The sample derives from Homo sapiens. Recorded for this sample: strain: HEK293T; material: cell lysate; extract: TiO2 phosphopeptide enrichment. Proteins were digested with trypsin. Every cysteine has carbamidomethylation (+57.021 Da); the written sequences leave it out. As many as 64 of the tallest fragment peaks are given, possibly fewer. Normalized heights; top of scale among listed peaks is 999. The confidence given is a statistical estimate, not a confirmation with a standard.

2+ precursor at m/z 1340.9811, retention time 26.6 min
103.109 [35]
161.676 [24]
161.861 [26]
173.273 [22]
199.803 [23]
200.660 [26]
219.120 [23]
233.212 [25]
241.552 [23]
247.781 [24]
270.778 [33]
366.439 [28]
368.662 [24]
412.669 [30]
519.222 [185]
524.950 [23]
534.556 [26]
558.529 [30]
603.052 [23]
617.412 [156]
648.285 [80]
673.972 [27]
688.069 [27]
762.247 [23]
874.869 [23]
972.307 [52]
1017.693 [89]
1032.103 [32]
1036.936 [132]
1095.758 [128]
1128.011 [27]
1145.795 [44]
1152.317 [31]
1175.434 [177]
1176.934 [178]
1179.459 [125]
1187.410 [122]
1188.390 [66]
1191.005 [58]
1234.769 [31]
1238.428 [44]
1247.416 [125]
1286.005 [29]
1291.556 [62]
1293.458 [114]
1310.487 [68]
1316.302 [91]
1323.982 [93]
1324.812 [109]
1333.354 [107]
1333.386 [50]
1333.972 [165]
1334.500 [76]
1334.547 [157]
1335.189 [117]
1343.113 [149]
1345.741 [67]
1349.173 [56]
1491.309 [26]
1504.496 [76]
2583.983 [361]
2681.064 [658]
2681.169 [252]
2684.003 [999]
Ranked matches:
1. DHFYSDDDAIEADS[+79.9663]EGDAEPCDK | weak
Fragment matches:
- y4, 519.222
- b10, 1179.459
- y10, 1187.410